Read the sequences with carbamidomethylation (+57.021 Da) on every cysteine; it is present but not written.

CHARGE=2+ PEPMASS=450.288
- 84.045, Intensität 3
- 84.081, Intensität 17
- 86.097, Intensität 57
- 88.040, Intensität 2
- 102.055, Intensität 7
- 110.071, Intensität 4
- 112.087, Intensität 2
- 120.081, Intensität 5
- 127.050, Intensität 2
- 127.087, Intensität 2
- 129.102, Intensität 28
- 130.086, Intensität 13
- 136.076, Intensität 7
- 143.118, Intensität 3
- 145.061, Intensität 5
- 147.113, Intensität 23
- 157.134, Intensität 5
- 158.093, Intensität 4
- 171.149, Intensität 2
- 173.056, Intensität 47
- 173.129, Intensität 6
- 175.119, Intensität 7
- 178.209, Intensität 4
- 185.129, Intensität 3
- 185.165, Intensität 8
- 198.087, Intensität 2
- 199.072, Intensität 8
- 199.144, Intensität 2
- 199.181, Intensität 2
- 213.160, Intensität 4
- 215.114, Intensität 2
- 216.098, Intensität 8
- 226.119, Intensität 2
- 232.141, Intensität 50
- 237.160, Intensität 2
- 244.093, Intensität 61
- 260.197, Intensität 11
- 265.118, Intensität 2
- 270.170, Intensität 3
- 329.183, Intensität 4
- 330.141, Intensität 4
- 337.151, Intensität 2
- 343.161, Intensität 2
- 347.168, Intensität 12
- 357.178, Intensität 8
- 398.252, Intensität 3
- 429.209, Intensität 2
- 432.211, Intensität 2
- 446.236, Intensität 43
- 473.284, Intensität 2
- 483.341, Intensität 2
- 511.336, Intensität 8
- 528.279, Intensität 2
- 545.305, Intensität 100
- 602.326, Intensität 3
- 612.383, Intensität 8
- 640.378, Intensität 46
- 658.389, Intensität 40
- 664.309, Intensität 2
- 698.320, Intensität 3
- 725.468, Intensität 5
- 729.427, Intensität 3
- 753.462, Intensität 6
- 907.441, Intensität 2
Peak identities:
84.045: imm(E-H2O)
84.081: imm(K-NH3)
86.097: imm(L/I)
102.055: imm(E)
112.087: imm(R-NH3)
129.102: y1-H2O+
130.086: y1-NH3+
147.113: y1+
260.197: y2+
398.252: b3+
483.341: a4+
511.336: b4+
612.383: a5+
640.378: b5+
725.468: a6+
753.462: b6+
Likeliest peptide: (+42.01)-AKRLELK - 99%
PTMs: acetylation on the N-terminus | Intensity explained: 32%

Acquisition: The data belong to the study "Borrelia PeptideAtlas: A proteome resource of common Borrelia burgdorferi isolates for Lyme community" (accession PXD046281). The biological material was derived from Borreliella burgdorferi. Experimental condition: run type: fraction series; strain: B31-5A4; extract: total proteome, high pH reversed-phase fractionation; fraction: fraction 5.